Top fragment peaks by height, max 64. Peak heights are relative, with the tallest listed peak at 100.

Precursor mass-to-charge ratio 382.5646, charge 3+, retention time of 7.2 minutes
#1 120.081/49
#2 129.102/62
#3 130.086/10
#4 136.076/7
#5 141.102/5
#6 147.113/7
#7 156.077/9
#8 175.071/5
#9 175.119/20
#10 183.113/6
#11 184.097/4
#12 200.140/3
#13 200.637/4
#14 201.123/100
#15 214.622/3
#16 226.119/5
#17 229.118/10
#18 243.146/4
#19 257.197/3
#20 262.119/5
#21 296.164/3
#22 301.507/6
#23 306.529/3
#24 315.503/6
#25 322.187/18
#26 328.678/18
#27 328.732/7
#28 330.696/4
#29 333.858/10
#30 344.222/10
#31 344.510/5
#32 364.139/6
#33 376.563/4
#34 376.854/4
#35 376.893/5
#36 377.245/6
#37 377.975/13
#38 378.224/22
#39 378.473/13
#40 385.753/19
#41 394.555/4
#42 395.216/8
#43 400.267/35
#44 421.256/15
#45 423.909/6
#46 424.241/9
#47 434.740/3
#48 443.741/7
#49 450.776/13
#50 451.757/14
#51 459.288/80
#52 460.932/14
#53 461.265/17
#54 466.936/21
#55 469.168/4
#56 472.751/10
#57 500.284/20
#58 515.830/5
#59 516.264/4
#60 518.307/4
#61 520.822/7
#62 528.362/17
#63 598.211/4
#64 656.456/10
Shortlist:
* DLFNKKPKR, 99%
Formula: C52H88N16O13
Monoisotopic mass: 1144.6717 Da
Error: +0.3 ppm
Matched intensity: 49%
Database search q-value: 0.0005
From protein: Brefeldin A-inhibited guanine nucleotide-exchange protein 1 (ARFGEF1, Q9Y6D6)
Species: Homo sapiens
Order taken from the database: P7-K8
Marked peaks: {"immonium F": 120.081, "y1": 175.119, "y3++": 200.637, "a2": 201.123, "b2": 229.118, "internal NK": 243.146, "internal KK": 257.197, "internal FN": 262.119, "y7+++": 306.529, "y5++": 328.732, "y8+++": 344.222, "precursor-H2O+++": 376.563, "precursor-NH3+++": 376.893, "y6++": 385.753, "y3": 400.267, "y7-NH3++": 450.776, "y7++": 459.288, "y8++": 515.830, "internal FNKK": 518.307, "y4": 528.362, "y5": 656.456}

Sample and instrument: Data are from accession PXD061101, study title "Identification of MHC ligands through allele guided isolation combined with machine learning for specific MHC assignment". This sample is of Homo sapiens origin. Sample details: strain: LP-1; material: cell line MHC class I immunopeptides; extract: 35% acetonitrile C18 elution. The experiment did not involve protease digestion of the sample. Which instrument and fragmentation? Q Exactive and HCD.